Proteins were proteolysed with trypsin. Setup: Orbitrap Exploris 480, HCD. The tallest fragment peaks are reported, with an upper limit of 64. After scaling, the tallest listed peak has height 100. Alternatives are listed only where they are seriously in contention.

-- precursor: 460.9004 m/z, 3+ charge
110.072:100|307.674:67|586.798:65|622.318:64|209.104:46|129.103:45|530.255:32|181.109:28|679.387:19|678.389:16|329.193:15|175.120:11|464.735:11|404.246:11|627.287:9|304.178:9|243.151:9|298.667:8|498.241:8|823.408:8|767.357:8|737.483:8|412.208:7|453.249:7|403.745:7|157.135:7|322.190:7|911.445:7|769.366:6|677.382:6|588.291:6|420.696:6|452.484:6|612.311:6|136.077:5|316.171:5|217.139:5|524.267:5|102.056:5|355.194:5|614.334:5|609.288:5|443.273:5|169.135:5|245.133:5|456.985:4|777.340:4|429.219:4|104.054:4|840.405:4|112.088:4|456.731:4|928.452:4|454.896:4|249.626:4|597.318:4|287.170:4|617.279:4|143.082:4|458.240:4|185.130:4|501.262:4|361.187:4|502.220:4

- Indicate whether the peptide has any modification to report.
  Negative.

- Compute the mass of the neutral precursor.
  It is 1379.679 Da, since (m/z − 1.00728) × 3 gives that value.

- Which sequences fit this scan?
  HALMAAGDERPGR, probability 0.99

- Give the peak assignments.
  175.12: y1
329.19: y3
243.15: y4^2
614.33: y5
307.67: y5^2
429.22: y8^2
928.45: y9
464.74: y9^2
530.26: y10^2
586.80: y11^2
622.32: y12^2
209.10: b2
322.19: b3
524.27: b5
767.36: b8
597.32: y5-NH3
298.67: y5-H2O^2
769.37: y7-NH3
840.41: y8-NH3
911.45: y9-NH3
304.18: b3-H2O
181.11: a2
454.90: prec-H2O^3
143.08: AA internal
157.14: AL-CO internal
185.13: AL internal
217.14: LM-CO internal
245.13: LM internal
316.17: ALM internal
102.06: E immonium
104.05: M immonium
110.07: H immonium
112.09: R-NH3 immonium

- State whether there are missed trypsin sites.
  The peptide contains none.

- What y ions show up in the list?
  y1, y3, y4, y5, y8, y9, y10, y11 and y12.

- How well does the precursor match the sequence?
  m/z calculated: 460.8982. Resulting error: +4.7 ppm.

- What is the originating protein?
  Tryptophan synthase beta chain (trpB, A0A8S0VXM0), residues 39 to 51.